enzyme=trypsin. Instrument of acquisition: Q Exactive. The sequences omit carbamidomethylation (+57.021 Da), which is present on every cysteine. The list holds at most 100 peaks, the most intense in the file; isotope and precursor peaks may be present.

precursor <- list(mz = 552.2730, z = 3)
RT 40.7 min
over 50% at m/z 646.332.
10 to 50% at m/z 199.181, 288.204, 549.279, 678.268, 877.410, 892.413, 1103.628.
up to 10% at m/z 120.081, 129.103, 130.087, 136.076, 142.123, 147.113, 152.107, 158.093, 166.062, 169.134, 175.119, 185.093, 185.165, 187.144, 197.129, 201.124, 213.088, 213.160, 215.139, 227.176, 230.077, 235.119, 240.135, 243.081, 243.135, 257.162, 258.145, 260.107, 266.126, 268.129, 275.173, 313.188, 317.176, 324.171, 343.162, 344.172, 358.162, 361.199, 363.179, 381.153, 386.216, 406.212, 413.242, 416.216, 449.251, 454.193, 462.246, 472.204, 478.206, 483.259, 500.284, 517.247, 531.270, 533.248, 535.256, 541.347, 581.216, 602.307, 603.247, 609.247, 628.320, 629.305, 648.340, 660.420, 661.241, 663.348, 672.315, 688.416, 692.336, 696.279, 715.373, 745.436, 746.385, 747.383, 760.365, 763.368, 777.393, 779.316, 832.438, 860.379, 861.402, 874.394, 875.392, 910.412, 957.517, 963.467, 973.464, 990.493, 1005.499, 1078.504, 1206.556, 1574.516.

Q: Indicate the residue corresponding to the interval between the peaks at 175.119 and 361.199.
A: The gap equals 186.080 and corresponds to tryptophan (W), which has a residue mass of 186.079.

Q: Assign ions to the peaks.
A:
y1: 175.119
y2: 361.199
y3: 462.246
y4: 549.279
y5: 646.332
y7: 832.438
y8: 963.467
y9: 1078.504
y10: 1206.556
y11++: 672.315
b2: 215.139
b4: 449.251
b6: 692.336
b8: 910.412
y1-NH3: 158.093
y2-NH3: 344.172
y4-H2O: 531.270
y5-H2O: 628.320
y5-NH3: 629.305
b2-H2O: 197.129
a2: 187.144
int PS: 185.093
int PH: 235.119
int HQ: 266.126
int PHQ: 363.179
int HQD: 381.153
int PHQD: 478.206
int PHQDM: 609.247
int PHQDMS: 696.279

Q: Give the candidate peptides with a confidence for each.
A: LTPHQDMSVPSTWR
Estimated confidence: 0.99
Close rivals: none
Likely also present: LLNDIEMQK, charge 2, m/z 552.29; its peaks: y1 147.113, b2 227.176, y2 275.173, y3 406.212, y4 535.256, y5 648.340, y6 763.368, y7 877.410, y8 990.493